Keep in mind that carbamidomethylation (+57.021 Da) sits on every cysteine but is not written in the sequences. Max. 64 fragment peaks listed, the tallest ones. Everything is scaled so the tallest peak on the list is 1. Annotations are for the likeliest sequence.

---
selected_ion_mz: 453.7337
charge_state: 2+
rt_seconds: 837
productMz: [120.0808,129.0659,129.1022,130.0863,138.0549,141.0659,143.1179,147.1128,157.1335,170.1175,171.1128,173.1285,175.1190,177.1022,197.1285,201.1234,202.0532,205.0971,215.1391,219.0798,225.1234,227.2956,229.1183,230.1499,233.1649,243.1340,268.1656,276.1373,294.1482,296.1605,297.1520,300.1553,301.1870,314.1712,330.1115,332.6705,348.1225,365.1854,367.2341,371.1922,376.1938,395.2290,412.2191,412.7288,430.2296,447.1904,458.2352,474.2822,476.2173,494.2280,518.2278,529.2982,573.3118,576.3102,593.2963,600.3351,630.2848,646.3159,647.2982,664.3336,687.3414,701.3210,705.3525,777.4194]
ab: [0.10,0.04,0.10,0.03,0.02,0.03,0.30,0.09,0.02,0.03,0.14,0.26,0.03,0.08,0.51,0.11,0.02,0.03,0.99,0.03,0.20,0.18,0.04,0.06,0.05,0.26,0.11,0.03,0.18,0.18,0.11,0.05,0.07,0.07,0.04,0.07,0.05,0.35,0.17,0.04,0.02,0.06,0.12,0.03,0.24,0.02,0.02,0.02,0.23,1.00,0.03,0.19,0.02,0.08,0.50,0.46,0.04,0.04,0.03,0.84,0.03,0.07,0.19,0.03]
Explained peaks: 147.1128 = y(1)+, 294.1482 = y(2)+, 365.1854 = y(3)+, 494.2280 = y(4)+, 593.2963 = y(5)+, 297.1520 = y(5)++, 664.3336 = y(6)+, 332.6705 = y(6)++, 777.4194 = y(7)+, 243.1340 = b(2)+, 314.1712 = b(3)+, 129.1022 = y(1)-H2O+, 130.0863 = y(1)-NH3+, 230.1499 = y(2)-CH4SO+, 276.1373 = y(2)-H2O+, 301.1870 = y(3)-CH4SO+, 430.2296 = y(4)-CH4SO+, 476.2173 = y(4)-H2O+, 529.2982 = y(5)-CH4SO+, 600.3351 = y(6)-CH4SO+, 225.1234 = b(2)-H2O+, 296.1605 = b(3)-H2O+, 395.2290 = b(4)-H2O+, 215.1391 = a(2)+, 143.1179 = AV-CO internal, 171.1128 = AV internal, 201.1234 = VE-CO internal, 219.0798 = AM(ox) internal, 229.1183 = VE internal, 300.1553 = AVE internal, 330.1115 = EAM(ox)-H2O internal, 348.1225 = EAM(ox) internal, 371.1922 = AVEA internal, 447.1904 = VEAM(ox) internal
Candidate sequences:
#1 ELAVEAM(ox)K (prob. 99%)
Modifications: oxidation on M7 | Formula: C38H67N9O14S | Cleavages seen: 7 of 7 | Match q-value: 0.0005 | Observed mass: 905.453 Da

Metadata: The sample derives from Homo sapiens. Carotid endarterectomy specimens from symptomatic and asymptomatic patients were dissected into the maximally diseased plaque zone and adjacent marginal zones. Extracellular vesicles were isolated from each region and profiled by label-free proteomics alongside a subset of intact tissues. The aim is to see how the plaque vesicle proteome differs by symptom status and tissue region. Enzyme used for proteolysis: trypsin. Instrument = Orbitrap Exploris 480; fragmentation = HCD.